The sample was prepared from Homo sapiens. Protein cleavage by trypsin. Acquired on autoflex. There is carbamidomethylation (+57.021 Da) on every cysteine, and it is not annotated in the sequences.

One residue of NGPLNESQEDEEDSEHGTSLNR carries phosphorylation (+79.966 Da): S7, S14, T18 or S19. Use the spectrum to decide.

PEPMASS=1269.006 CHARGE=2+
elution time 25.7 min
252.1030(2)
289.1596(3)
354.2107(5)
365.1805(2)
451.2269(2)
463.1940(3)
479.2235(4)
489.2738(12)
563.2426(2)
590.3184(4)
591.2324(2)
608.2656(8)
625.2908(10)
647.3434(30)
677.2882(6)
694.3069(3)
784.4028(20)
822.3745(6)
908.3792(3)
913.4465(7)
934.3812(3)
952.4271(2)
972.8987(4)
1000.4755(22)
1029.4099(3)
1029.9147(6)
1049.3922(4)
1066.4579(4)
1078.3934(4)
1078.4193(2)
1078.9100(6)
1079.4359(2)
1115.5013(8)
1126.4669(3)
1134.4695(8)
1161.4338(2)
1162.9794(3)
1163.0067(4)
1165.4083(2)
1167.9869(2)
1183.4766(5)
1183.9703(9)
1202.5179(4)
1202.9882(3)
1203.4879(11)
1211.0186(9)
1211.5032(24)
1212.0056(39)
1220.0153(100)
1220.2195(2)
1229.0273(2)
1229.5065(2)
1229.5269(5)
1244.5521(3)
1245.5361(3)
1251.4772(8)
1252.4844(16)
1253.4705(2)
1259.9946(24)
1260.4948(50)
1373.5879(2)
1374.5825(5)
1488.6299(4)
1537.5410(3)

Placement on S7 fits y9 at 1000.4755, b9 at 1049.3922 and y10 at 1115.5013; placement on S14 does not. For y6 at 647.3434, y7 at 784.4028 and y9 at 1000.4755, S7 gives a match and placement on T18 gives none. On the basis of y6 at 647.3434, y7 at 784.4028 and y9 at 1000.4755, the site that fits is S7, not S19. S7 bears the modification, and the peptide is NGPLNES[Phospho]QEDEEDSEHGTSLNR.

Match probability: 99%
Marked peaks: 289.1596 y2; 365.1805 b4-NH3; 479.2235 b5-NH3; 489.2738 y4; 590.3184 y5; 608.2656 b6-NH3; 625.2908 b6; 647.3434 y6; 694.3069 b7-H3PO4; 784.4028 y7; 822.3745 b8-H3PO4; 913.4465 y8; 1000.4755 y9; 1029.4099 y18-H3PO4^2+; 1029.9147 y18-H3PO4^2+ isotope; 1049.3922 b9; 1066.4579 b10-H3PO4; 1078.3934 y18^2+; 1115.5013 y10; 1134.4695 y20-H3PO4^2+; 1163.0067 y21-H3PO4^2+; 1183.4766 y20^2+; 1183.9703 y20^2+ isotope; 1202.9882 y21-H2O^2+; 1203.4879 y21-NH3^2+; 1212.0056 y21^2+; 1220.0153 parent-H3PO4^2+; 1244.5521 y11; 1259.9946 parent-H2O^2+; 1260.4948 parent-NH3^2+; 1373.5879 y12; 1488.6299 y13; 1537.5410 b13